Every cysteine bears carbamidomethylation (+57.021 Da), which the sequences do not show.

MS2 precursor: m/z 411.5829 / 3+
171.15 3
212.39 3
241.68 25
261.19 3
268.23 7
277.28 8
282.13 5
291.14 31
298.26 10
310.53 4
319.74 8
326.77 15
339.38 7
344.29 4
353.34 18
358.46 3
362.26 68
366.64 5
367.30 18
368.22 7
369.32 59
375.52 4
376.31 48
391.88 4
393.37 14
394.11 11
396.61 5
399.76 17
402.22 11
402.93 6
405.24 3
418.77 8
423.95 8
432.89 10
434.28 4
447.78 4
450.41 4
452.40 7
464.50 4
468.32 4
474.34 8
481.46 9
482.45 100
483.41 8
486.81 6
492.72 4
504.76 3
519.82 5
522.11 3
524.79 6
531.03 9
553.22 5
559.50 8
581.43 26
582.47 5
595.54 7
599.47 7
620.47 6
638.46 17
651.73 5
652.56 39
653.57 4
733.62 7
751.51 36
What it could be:
1) DGR(+10)LEGLITIK(+8)	very high
Theoretical neutral mass: 1231.7255 Da | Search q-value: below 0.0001 | Protein match: Inosine-5'-monophosphate dehydrogenase (guaB, P65169) | Position in protein: 191-201 | Species: Staphylococcus aureus | Observed mass: 1231.727 Da
Explained peaks: 268.23 y2 +IK(+8) | 369.32 y3 +T | 482.45 y4 +I | 241.68 y4^2 | 595.54 y5 +L | 298.26 y5^2 | 652.56 y6 +G | 326.77 y6^2 | 559.50 y10^2 | 339.38 b3 +DGR(+10) | 452.40 b4 +L | 581.43 b5 +E | 291.14 b5^2 | 638.46 b6 +G | 319.74 b6^2 | 751.51 b7 +L | 376.31 b7^2 | 432.89 b8^2 +I | 434.28 b4-H2O | 423.95 b8-H2O^2 | 474.34 b9-H2O^2 | 531.03 y9^2 or b10-H2O^2 | 582.47 b5 M+1 | 653.57 y6 M+1

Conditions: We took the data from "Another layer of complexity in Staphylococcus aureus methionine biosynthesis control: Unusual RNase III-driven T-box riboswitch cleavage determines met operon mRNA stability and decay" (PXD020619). Sample origin: Staphylococcus aureus subsp. aureus str. Newman. Glass-bead lysis, TCEP reduction, iodoacetamide alkylation, tryptic in-solution digest, C18 ZipTip desalting; nanoLC (20 cm C18, 180 min acetonitrile gradient) on Orbitrap Elite/Velos Pro, full scan at 60,000 resolution, top-20 CID MS/MS in ion trap. The protein sample was treated with trypsin for digestion. The spectra were recorded with CID fragmentation. The fragment scans are low resolution (about ±0.5 m/z).